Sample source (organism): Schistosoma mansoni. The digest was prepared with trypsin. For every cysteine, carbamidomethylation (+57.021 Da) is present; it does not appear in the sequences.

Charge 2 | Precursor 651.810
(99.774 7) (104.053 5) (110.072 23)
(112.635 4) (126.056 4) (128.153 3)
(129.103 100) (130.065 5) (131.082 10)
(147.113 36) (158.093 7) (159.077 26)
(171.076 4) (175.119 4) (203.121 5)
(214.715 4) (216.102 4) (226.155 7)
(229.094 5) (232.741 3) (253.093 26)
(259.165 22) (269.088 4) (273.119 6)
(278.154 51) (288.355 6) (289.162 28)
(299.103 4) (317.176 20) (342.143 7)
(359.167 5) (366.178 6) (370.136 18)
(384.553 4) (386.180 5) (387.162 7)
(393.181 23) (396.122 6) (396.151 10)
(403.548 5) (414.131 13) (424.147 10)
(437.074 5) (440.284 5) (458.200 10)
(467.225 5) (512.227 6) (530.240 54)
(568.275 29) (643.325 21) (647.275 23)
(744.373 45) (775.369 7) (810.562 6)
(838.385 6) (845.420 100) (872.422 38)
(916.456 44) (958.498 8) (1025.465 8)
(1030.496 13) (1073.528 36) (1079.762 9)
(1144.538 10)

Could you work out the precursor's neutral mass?
Mass (neutral) 1301.605 Da, computed as (m/z − 1.00728) × 2.

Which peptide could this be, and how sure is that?
TGNNATTLHDMK
ID confidence: 99%

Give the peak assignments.
104.053  immonium M
110.072  immonium H
129.103  y1-H2O
131.082  a2
147.113  y1
159.077  b2
229.094  int NN
253.093  int HD
273.119  b3
278.154  y2
359.167  a4
366.178  int LHD
370.136  b4-NH3
387.162  b4
393.181  y3
458.200  b5
467.225  int TLHD
512.227  y4-H2O
530.240  y4
643.325  y5
744.373  y6
845.420  y7
916.456  y8
1025.465  b10
1030.496  y9
1144.538  y10

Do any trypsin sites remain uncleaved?
Count: 0.